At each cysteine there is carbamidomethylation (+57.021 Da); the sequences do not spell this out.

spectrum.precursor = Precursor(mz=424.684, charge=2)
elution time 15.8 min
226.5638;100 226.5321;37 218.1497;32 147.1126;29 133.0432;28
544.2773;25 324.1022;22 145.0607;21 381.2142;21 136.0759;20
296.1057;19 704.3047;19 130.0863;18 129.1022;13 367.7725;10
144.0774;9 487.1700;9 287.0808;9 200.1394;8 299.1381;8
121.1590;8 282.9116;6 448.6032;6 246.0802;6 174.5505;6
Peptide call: GSCYYAK
Assignment confidence: 99%
Modifications: only the fixed ones | Monoisotopic mass: 847.3534 Da | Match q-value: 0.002 | Source protein: Peptidase S8 (CBS1_04230, A0ABX5QSD6) | Taxon: Fervidobacterium changbaicum | Residues the ladder does not order: G1-S2
Peak annotations: y1-H2O+ 129.10, y1-NH3+ 130.09, imm(C(cam)) 133.04, imm(Y) 136.08, b2+ 145.06, y1+ 147.11, y2-H2O+ 200.14, y2+ 218.15, b3-H2O+ 287.08, y3+ 381.21, y4+ 544.28, y5+ 704.30

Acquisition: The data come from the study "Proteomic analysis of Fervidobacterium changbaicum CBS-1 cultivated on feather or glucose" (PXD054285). The sample was sourced from Fervidobacterium changbaicum. Experimental condition: strain: CBS-1; genome: CP026721. Digest: trypsin. Recorded on Orbitrap Exploris 480.